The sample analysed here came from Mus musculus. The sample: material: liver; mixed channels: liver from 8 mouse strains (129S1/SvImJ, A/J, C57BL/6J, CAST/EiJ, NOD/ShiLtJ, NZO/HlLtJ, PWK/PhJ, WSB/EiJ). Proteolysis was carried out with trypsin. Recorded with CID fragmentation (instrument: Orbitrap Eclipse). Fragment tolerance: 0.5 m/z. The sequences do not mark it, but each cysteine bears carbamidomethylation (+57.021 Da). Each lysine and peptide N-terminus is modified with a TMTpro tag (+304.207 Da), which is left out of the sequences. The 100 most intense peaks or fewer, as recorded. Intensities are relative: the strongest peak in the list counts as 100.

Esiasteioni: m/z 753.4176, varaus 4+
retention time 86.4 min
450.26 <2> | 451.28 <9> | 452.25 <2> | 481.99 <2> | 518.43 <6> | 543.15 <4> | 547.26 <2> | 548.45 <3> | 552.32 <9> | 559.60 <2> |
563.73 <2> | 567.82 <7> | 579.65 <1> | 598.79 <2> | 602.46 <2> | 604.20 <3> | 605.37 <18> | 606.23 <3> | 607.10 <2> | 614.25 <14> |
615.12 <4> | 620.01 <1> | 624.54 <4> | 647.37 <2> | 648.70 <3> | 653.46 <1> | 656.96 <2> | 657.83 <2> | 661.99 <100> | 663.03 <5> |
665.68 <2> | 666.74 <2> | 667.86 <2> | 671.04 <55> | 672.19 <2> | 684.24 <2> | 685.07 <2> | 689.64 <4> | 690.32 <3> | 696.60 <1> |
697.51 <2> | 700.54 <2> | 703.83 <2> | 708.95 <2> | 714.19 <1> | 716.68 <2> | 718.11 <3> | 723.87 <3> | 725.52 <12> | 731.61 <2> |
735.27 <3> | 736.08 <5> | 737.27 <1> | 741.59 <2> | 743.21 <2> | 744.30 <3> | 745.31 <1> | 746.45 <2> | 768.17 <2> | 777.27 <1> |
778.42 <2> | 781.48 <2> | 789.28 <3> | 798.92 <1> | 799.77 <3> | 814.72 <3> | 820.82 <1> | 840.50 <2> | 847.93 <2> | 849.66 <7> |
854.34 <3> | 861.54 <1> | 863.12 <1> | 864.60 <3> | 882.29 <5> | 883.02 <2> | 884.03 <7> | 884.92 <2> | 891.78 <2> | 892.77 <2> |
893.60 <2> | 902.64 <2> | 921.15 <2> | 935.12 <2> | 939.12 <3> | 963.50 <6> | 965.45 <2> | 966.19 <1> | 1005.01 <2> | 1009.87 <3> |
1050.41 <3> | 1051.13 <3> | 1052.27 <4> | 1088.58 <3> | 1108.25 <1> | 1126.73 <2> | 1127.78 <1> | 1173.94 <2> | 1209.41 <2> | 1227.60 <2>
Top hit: QLMDNEVLMAFTSYATIILTK [high]
PTMs: only the fixed ones
Calculated mass: 3009.6416 Da
Mass error: -0.1 ppm
Intensity explained: 12%
Bond coverage: 6 of 20
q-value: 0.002
Protein match: Microsomal glutathione S-transferase 1 (Mgst1, Q91VS7)
Protein positions: 6-26
Organism: Mus musculus
Order not shown by the fragments: Q1-V7, L8-A10, F11-S13, Y14-I17
Fragment assignments: 614.25 y8++, 725.52 b10++, 552.32 y2, 451.28 y1, 939.12 y14++, 781.48 y11++, 778.42 y4, 452.25 y1 M+1